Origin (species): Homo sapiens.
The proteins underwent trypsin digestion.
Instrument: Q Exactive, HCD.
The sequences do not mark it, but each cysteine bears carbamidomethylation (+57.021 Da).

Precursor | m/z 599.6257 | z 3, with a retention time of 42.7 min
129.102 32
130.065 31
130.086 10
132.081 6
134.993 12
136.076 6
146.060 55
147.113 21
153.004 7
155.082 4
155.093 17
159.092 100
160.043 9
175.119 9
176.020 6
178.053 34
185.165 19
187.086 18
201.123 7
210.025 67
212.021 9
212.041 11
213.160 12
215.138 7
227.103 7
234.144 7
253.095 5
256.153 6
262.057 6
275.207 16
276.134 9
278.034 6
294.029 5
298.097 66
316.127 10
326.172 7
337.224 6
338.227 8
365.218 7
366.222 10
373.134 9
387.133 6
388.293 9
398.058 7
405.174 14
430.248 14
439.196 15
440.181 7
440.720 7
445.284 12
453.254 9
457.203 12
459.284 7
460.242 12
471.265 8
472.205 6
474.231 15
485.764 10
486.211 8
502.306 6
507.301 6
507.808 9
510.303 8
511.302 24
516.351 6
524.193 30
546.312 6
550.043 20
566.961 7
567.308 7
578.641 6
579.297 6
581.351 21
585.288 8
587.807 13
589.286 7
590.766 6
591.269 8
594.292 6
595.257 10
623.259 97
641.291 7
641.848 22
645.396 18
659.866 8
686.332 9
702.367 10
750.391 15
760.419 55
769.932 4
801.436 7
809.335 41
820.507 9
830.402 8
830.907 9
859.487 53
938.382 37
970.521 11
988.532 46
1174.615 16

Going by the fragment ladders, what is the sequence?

Charge 3+ and m/z 599.6257 put the neutral mass of the precursor at 1795.855 Da.

y ladder, read from the C-terminal end, beginning with water plus a proton (19.018):
y1 147.113: +128.095 = K
y2 275.207: +128.094 = K
y3 388.293: +113.086 = L/I
y4 516.351: +128.058 = Q
y5 645.396: +129.045 = E
y6 760.419: +115.023 = D
y7 859.487: +99.068 = V
y8 988.532: +129.045 = E
y9 1174.615: +186.083 = W
What is left from the last y ion to MH+: 622.25 = a stretch of undetermined residues

b series, read from the N-terminus, beginning at a proton (1.007):
b2 298.097: +297.090 = a gap consistent with C(+57.02) + H
b4 524.193: +226.096 = a gap consistent with E + P
b5 623.259: +99.066 = V
b6 809.335: +186.076 = W
b7 938.382: +129.047 = E

The steps fix [297.090][226.096]VWEVDEQLKK, where a mass stands for residues that they leave open. Mass does not tell L from I, so L stands for either.

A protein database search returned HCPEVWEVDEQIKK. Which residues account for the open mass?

Gap 297.090 -> HC[+57.0215] (297.090)
Gap 226.096 -> PE (226.095)
Calculated mass 1795.856 Da; observed 1795.855 Da.

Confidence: secure, 99%
Fragment annotation: 159.092 -> imm. W, 623.259 -> b5, 298.097 -> b2, 760.419 -> y6, 859.487 -> y7, 988.532 -> y8, 809.335 -> b6, 938.382 -> b7, 129.102 -> y1-H2O, 524.193 -> b4, 147.113 -> y1, 645.396 -> y5, 1174.615 -> y9, 275.207 -> y2, 750.391 -> y12 2+, 430.248 -> y7 2+, 405.174 -> b6 2+, 587.807 -> y9 2+, 970.521 -> y8-H2O, 130.086 -> y1-NH3, 316.127 -> internal WE, 485.764 -> y8-H2O 2+, 373.134 -> internal DEQ, 830.907 -> y13 2+ isotope, 388.293 -> y3, 830.402 -> y13 2+, 641.291 -> internal PEVWE, 326.172 -> internal PEV, 227.103 -> internal PE, 387.133 -> internal CPE, 579.297 -> y9-NH3 2+, 516.351 -> y4, 472.205 -> internal VDEQ